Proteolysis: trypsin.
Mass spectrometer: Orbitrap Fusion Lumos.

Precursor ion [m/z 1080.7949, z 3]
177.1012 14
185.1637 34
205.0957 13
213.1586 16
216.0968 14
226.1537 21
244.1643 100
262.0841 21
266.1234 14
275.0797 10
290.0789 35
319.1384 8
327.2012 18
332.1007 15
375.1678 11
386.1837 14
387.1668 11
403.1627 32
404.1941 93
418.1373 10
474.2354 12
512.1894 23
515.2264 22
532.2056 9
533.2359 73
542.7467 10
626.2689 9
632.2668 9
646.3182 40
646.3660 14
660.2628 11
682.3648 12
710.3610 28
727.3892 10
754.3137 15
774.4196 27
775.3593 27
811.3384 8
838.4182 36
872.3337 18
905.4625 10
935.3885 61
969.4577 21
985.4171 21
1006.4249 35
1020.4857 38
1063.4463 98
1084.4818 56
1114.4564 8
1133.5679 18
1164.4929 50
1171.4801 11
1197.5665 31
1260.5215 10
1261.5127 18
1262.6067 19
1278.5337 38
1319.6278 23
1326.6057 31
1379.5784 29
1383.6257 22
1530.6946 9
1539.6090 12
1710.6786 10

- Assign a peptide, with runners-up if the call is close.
    VLNM(ox)VHQMDLEGFGNC(cam)TNTGAC(cam)EIEC(cam)PK (confidence 99%)

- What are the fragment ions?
  177.10 is internal GF-CO; 185.16 is a2; 205.10 is internal GF; 213.16 is b2; 216.10 is internal TN; 226.15 is y2-H2O; 244.16 is y2; 262.08 is internal NM(ox); 266.12 is internal HQ; 275.08 is internal NC(cam); 290.08 is internal C(cam)E; 319.14 is internal FGN; 327.20 is b3; 332.10 is internal GNC(cam); 375.17 is internal LNM(ox); 386.18 is y3-H2O; 387.17 is y3-NH3; 403.16 is internal C(cam)EI; 404.19 is y3; 418.14 is internal GAC(cam)E; 474.24 is b4; 512.19 is internal HQMD; 515.23 is y4-H2O; 532.21 is internal C(cam)EIE; 533.24 is y4; 542.75 is b9^2+; 646.32 is y5; 646.37 is b6-CH4SO; 682.36 is a6; 710.36 is b6; 774.42 is b7-CH4SO; 775.36 is y6; 838.42 is b7; 905.46 is b8-CH4SO; 935.39 is y7; 969.46 is b8; 1006.42 is y8; 1020.49 is b9-CH4SO; 1063.45 is y9; 1084.48 is b9; 1133.57 is b10-CH4SO; 1164.49 is y10; 1197.57 is b10; 1260.52 is y11-H2O; 1261.51 is y11-NH3; 1262.61 is b11-CH4SO; 1278.53 is y11; 1319.63 is b12-CH4SO; 1326.61 is b11; 1379.58 is y12; 1383.63 is b12; 1530.69 is b13; 1539.61 is y13; 1710.68 is y15

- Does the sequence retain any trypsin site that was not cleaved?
  None were missed.

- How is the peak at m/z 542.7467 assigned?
  The signal at m/z 542.7467 is annotated b9^2+: the first 9 residues (VLNMVHQMD), charge 2+.

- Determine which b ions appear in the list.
  b2, b3, b4, b6, b7, b8, b9, b10, b11, b12 and b13.

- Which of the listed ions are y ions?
  y2, y3, y4, y5, y6, y7, y8, y9, y10, y11, y12, y13 and y15.